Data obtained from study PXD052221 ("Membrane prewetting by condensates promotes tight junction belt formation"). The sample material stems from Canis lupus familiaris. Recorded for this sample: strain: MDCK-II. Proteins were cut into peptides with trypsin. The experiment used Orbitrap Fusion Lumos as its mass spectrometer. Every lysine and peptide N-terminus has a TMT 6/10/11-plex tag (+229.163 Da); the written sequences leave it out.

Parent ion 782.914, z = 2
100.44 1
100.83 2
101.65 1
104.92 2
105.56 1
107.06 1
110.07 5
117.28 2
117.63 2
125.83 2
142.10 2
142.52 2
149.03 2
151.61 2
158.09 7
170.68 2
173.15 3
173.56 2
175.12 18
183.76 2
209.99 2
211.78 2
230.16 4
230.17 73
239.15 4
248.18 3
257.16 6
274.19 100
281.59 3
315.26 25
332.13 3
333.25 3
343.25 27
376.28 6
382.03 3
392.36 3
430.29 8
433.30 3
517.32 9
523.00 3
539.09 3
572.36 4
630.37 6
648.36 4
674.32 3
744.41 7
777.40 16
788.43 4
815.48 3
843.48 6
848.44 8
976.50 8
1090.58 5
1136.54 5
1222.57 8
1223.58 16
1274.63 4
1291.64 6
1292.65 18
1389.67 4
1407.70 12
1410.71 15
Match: ISSMEAQLSDVR, probability 99%
Calculated mass: 1563.8129 Da
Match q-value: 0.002
Precursor neutral mass: 1563.813 Da
Peptide ends: one end was not made by the enzyme
Order taken from the database: L8-D10
Explained peaks: 158.09 [y1-NH3]; 175.12 [y1]; 230.17 [tag ion]; 257.16 [y2-NH3]; 274.19 [y2]; 315.26 [a1]; 332.13 [int MEA]; 343.25 [b1]; 430.29 [b2]; 517.32 [b3]; 648.36 [b4]; 777.40 [b5]; 788.43 [y7]; 848.44 [b6]; 976.50 [b7]; 1222.57 [y11]; 1291.64 [b10]